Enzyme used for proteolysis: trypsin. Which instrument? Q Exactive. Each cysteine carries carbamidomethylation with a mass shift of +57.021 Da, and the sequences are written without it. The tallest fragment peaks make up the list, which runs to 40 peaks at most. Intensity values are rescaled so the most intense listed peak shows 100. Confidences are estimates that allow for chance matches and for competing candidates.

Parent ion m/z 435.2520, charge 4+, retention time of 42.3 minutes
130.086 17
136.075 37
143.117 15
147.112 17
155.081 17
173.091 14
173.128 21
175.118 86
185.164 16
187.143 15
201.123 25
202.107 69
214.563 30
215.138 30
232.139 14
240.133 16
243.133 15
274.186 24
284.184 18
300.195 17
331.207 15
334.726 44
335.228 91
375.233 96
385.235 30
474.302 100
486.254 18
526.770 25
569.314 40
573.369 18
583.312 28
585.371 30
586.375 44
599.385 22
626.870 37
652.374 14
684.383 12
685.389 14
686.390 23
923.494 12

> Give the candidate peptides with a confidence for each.
IEKDPERPSIVVTVR
Assignment confidence: confident, 99%

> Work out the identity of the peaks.
173.128 = int(SI-CO), 175.118 = y1+, 201.123 = int(SI), 215.138 = a2+, 243.133 = b2+, 274.186 = y2+, 334.726 = y6-H2O++, 375.233 = y3+, 474.302 = y4+, 486.254 = b4+, 526.770 = b9++, 573.369 = y5+, 583.312 = b5+, 626.870 = y11++, 684.383 = y12++

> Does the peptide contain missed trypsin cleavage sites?
1; cleavage was missed after K3.

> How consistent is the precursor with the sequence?
Calculation gives m/z 435.2519, hence an error of +0.2 ppm.

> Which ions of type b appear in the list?
b2, b4, b5 and b9.

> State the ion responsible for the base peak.
It is y4+ at m/z 474.302: the last 4 residues (VTVR), charge 1+.